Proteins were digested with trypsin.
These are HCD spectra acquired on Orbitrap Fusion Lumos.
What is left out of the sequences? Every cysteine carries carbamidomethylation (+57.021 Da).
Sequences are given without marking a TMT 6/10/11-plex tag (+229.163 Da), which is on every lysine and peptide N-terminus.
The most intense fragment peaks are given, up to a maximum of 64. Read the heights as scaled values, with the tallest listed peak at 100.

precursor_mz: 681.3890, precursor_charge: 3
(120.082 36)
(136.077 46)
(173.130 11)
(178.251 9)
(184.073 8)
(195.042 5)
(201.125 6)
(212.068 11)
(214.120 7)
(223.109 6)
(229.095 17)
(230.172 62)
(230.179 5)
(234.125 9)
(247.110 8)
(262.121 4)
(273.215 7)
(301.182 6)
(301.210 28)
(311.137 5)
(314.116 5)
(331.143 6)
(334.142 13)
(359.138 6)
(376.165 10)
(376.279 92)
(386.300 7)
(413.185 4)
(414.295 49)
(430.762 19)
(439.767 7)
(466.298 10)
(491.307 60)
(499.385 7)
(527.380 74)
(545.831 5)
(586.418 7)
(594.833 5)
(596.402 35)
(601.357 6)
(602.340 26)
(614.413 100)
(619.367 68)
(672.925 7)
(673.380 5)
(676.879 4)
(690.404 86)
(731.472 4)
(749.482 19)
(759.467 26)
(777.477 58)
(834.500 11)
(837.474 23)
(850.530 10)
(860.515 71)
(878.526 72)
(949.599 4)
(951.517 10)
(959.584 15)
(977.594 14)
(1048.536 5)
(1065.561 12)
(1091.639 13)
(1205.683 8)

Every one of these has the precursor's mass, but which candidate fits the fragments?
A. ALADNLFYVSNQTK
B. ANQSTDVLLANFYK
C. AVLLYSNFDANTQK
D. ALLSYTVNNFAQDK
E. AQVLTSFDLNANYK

D
Number of matched b and y ions: 3 for A, 2 for B, 2 for C, 16 for D and 2 for E.

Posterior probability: 99%
Matched peaks:
| m/z | ion |
|---|---|
| 120.082 | immonium F |
| 136.077 | immonium Y |
| 173.130 | int(LS-28) |
| 201.125 | int(LS) |
| 214.120 | int(VN) |
| 229.095 | int(NN) |
| 230.172 | cleaved tag |
| 234.125 | int(NF-28) |
| 262.121 | int(NF) |
| 273.215 | a1 |
| 301.182 | y3-18(2+) |
| 301.210 | b1 |
| 376.165 | int(NNF) |
| 376.279 | y1 |
| 386.300 | a2 |
| 414.295 | b2 |
| 491.307 | y2 |
| 499.385 | a3 |
| 527.380 | b3 |
| 586.418 | a4 |
| 596.402 | b4-18 |
| 601.357 | y3-18 |
| 602.340 | y3-17 |
| 614.413 | b4 |
| 619.367 | y3 |
| 673.380 | y4-17 |
| 690.404 | y4 |
| 749.482 | a5 |
| 759.467 | b5-18 |
| 777.477 | b5 |
| 837.474 | y5 |
| 850.530 | a6 |
| 860.515 | b6-18 |
| 878.526 | b6 |
| 949.599 | a7 |
| 951.517 | y6 |
| 959.584 | b7-18 |
| 977.594 | b7 |
| 1048.536 | y7-17 |
| 1065.561 | y7 |
| 1091.639 | b8 |
| 1205.683 | b9 |